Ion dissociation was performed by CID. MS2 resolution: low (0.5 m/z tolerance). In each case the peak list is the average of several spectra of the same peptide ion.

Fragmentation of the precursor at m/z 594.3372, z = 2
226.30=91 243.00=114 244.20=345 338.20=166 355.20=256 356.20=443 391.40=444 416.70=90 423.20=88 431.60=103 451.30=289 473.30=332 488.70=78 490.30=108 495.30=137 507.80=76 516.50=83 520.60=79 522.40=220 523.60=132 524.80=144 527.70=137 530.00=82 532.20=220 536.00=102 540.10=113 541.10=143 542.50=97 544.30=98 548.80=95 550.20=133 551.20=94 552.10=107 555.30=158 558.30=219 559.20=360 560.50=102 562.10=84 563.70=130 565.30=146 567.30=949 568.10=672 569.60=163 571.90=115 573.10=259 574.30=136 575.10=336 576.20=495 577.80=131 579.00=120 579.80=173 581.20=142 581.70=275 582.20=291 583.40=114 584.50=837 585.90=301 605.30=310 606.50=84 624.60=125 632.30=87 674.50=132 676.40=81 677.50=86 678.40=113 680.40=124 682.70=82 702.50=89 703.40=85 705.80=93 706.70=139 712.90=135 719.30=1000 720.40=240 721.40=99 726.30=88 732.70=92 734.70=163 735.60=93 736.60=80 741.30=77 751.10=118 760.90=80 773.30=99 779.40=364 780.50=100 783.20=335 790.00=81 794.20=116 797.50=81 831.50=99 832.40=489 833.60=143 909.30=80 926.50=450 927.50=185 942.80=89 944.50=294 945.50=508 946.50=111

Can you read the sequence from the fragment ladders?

The uncharged mass of the precursor at m/z 594.3372 (2+) is 1186.660 Da.

y ladder, read from the C-terminal end, beginning with water plus a proton (19.018):
y2 244.20: +225.18 = a gap that could be K/Q + P
y3 391.40: +147.20 = F
y4 490.30: +98.90 = V
y5 605.30: +115.00 = D
y6 719.30: +114.00 = N
y7 832.40: +113.10 = L/I
y8 945.50: +113.10 = L/I
What remains between the final y ion and the whole peptide (MH+)? 242.17 = a gap that could be E + L/I, or K/Q + N

b series, read from the N-terminus, starting from a proton (1.007):
b(n) 356.20: +355.19 = a gap of unknown composition
b(n) 797.50: +441.30 = a gap of unknown composition
b(n) 944.50: +147.00 = F
Subtracting water and the last b ion from MH+: 225.16 = a gap that could be K/Q + P

What the steps support is [gap 242.17]LLNDVF[gap 225.18]; they leave the rest open. Leu and Ile weigh the same, so both are written L.

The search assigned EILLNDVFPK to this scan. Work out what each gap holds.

242.17 Da is EI, whose residues add up to 242.127.
225.18 Da is PK, whose residues add up to 225.148.
Its calculated mass is 1186.660 Da, and the precursor gives 1186.660.

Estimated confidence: firm
Peak identities:
  244.20 y2+
  338.20 b3-H2O+
  356.20 b3+
  391.40 y3+
  451.30 b4-H2O+
  473.30 y8++ or y4-NH3+
  490.30 y4+
  565.30 b5-H2O+
  605.30 y5+
  719.30 y6+
  720.40 y6+ isotope
  779.40 b7-H2O+
  780.50 b7-H2O+ isotope
  797.50 b7+
  832.40 y7+
  833.60 y7+ isotope
  926.50 b8-H2O+
  944.50 b8+
  945.50 y8+
  946.50 y8+ isotope